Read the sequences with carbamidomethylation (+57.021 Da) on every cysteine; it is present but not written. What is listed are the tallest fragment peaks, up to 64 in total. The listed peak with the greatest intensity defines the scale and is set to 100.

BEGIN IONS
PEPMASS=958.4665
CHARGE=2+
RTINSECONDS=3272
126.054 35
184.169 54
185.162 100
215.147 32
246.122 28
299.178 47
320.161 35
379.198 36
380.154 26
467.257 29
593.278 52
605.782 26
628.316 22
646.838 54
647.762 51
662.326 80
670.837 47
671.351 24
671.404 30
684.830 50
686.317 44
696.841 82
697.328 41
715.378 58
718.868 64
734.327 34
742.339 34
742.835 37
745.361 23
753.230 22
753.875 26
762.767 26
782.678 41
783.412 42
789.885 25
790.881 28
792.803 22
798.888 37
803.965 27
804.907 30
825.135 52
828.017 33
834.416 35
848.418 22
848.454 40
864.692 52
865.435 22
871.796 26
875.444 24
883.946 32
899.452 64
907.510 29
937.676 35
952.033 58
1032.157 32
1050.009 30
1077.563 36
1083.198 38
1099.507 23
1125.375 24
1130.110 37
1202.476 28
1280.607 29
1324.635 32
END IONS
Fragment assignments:
320.161: y3
593.278: y5
605.782: b10^2
662.326: b11^2
742.339: b12^2
798.888: b13^2
848.418: b14^2
883.946: b15^2
789.885: b13-18^2
875.444: b15-17^2
742.835: b12^2 iso1
Rank 1: DVMQNHLLQMLCLVAM
Confidence in the match: 30%
Runners-up: something else, probability 70%
Observed mass: 1914.918 Da

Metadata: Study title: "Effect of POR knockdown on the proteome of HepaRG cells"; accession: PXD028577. The biological source of the sample is Homo sapiens. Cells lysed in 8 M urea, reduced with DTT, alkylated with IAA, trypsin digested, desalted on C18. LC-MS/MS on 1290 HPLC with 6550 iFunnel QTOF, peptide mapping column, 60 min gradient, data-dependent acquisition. Digest: trypsin. Instrument = 6550 iFunnel Q-TOF LC/MS.